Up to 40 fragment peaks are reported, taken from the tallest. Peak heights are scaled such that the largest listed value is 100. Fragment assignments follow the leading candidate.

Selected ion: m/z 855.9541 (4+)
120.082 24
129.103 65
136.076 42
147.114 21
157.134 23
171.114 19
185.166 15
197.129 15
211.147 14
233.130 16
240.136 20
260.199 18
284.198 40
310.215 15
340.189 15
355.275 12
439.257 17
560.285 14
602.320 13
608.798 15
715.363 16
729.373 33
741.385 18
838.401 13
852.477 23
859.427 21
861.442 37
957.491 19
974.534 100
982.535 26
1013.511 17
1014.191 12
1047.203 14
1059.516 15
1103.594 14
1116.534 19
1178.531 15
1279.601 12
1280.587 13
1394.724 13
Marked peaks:
147.11	y1 +K
260.20	y2 +I
974.53	y9
1394.72	y12 +YEK
852.48	y15^2 +PVL
982.54	y17^2 +PY
1013.51	y26^3
171.11	b2 +LG
284.20	b3 +L
608.80	b11^2
729.37	b13^2 +LQ
859.43	b15^2 +PY
957.49	b17^2 +PV
129.10	y1-H2O
197.13	internal PV
310.22	internal PVL
602.32	internal PVLYE
120.08	F immonium
136.08	Y immonium
Interpretation: LGLVEC(+57.02)VNHGHLQPYPVLYEKPGDFVAQIK
How sure: 0.90
Other contenders: nothing close
Modifications: carbamidomethylation on C6 | Calculated monoisotopic mass: 3419.7700 Da | Explained intensity: 61% | Backbone bonds with an ion: 11 of 29 | Protein match: ERBB-3 BINDING PROTEIN 1 (EBP1, Q96327) | Neutral mass: 3419.787 Da

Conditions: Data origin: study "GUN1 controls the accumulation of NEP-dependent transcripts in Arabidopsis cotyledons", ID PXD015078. The biological material was derived from Arabidopsis thaliana. Recorded for this sample: strain: Col-0; genotype: wild type; material: seedlings (cotyledons); treatment: lincomycin; time: 6 days after sowing; extract: soluble protein fraction. Peptides were produced with trypsin as the protease. Instrument used: Q Exactive.